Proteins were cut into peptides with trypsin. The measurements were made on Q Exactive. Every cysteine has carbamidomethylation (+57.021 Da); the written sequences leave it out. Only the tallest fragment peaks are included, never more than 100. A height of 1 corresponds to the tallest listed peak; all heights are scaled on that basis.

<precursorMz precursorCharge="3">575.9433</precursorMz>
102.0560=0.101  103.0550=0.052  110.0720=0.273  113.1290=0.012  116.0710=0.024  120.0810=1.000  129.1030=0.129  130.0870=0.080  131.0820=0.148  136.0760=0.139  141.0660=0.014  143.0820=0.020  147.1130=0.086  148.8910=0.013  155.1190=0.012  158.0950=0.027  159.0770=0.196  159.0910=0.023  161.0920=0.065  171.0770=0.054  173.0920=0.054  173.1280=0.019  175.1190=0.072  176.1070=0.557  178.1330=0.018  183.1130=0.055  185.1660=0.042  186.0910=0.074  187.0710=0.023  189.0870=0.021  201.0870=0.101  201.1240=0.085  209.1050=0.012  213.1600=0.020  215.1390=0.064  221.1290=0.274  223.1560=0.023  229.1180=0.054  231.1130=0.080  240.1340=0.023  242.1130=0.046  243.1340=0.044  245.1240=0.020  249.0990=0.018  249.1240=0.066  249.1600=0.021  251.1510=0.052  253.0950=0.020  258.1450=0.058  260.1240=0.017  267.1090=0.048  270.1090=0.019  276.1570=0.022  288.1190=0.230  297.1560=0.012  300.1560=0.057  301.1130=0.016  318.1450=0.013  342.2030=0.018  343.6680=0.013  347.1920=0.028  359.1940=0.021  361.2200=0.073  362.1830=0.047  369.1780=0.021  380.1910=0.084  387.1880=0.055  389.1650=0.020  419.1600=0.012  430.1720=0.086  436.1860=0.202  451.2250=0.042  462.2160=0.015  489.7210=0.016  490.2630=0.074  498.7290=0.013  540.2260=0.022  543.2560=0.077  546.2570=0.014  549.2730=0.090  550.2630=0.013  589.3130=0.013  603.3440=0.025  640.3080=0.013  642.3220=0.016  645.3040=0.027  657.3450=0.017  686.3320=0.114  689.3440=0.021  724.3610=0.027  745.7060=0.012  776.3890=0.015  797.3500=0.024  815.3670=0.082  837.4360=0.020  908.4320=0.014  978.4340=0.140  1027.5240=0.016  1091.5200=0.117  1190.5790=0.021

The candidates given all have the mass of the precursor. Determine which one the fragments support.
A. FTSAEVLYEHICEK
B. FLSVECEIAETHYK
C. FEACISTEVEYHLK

A
b and y ions matched: 13 for A, 1 for B and 1 for C.

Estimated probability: 0.99
Marked peaks: 147.1130 (y1) | 276.1570 (y2) | 436.1860 (y3) | 549.2730 (y4) | 686.3320 (y5) | 343.6680 (y5²⁺) | 815.3670 (y6) | 978.4340 (y7) | 489.7210 (y7²⁺) | 1091.5200 (y8) | 546.2570 (y8²⁺) | 1190.5790 (y9) | 249.1240 (b2) | 129.1030 (y1-H2O) | 130.0870 (y1-NH3) | 258.1450 (y2-H2O) | 419.1600 (y3-NH3) | 797.3500 (y6-H2O) | 231.1130 (b2-H2O) | 318.1450 (b3-H2O) | 221.1290 (a2) | 131.0820 (internal SA-CO) | 141.0660 (internal SA-H2O) | 159.0770 (internal SA) | 161.0920 (internal TS-CO) | 171.0770 (internal TS-H2O) | 173.0920 (internal AE-CO) | 185.1660 (internal VL-CO) | 189.0870 (internal TS) | 201.0870 (internal AE) | 201.1240 (internal EV-CO) | 213.1600 (internal VL) | 223.1560 (internal HI-CO) | 229.1180 (internal EV) | 242.1130 (internal TSA-H2O) | 249.0990 (internal EH-H2O) | 251.1510 (internal HI) | 260.1240 (internal TSA) | 267.1090 (internal EH) | 270.1090 (internal SAE-H2O) | 288.1190 (internal SAE) | 300.1560 (internal AEV) | 342.2030 (internal EVL) | 362.1830 (internal EHI-H2O) | 380.1910 (internal EHI) | 387.1880 (internal SAEV) | 389.1650 (internal TSAE) | 430.1720 (internal YEH) | 540.2260 (internal EHIC) | 543.2560 (internal LYEH) | 102.0560 (Imm-E) | 110.0720 (Imm-H) | 120.0810 (Imm-F) | 136.0760 (Imm-Y)